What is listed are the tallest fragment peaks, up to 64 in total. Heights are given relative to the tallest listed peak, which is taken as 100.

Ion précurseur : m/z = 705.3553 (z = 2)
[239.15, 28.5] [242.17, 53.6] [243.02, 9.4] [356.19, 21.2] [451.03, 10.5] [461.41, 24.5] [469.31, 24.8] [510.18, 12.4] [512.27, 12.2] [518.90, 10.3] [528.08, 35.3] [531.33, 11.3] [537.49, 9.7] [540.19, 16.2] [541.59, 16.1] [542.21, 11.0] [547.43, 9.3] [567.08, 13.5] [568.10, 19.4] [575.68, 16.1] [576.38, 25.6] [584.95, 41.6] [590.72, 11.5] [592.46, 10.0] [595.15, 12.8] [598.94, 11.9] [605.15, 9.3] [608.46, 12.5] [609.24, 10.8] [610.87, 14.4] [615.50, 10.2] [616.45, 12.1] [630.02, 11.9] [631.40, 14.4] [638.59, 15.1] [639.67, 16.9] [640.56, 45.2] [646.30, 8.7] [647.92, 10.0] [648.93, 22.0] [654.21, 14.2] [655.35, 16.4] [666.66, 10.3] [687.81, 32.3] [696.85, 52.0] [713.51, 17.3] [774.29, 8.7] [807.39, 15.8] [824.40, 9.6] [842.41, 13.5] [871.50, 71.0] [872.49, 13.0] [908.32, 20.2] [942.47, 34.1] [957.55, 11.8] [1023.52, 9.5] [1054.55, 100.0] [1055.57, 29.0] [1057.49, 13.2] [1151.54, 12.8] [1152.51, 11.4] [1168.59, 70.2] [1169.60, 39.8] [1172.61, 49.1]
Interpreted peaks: 461.41 y(4), 576.38 y(5), 713.51 y(6), 842.41 y(7), 957.55 y(8), 1054.55 y(9), 528.08 y(9) 2+, 1168.59 y(10), 584.95 y(10) 2+, 648.93 y(11) 2+, 242.17 b(2), 356.19 b(3), 1151.54 y(10)-NH3, 696.85 p-H2O 2+, 1055.57 y(9) isotope, 1152.51 y(10)-NH3 isotope, 1169.60 y(10) isotope
Suggested sequence: IQNPDEHDVSKK
P(correct): 0.99
Elemental formula: C59H96N18O22; Error: +1.0 ppm; Neutral mass: 1408.696 Da

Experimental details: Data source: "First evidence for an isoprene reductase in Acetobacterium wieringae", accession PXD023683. Sample details: organism: enrichment culture (Acetobacterium wieringae and Comamonas sp.); material: cells; medium: H2/bicarbonate minimal medium; treatment: no isoprene; time: 10 days. Protein digestion was performed with trypsin. Measured on Orbitrap Fusion Lumos (HCD). Fragments were measured at unit resolution, so match them within 0.5 m/z.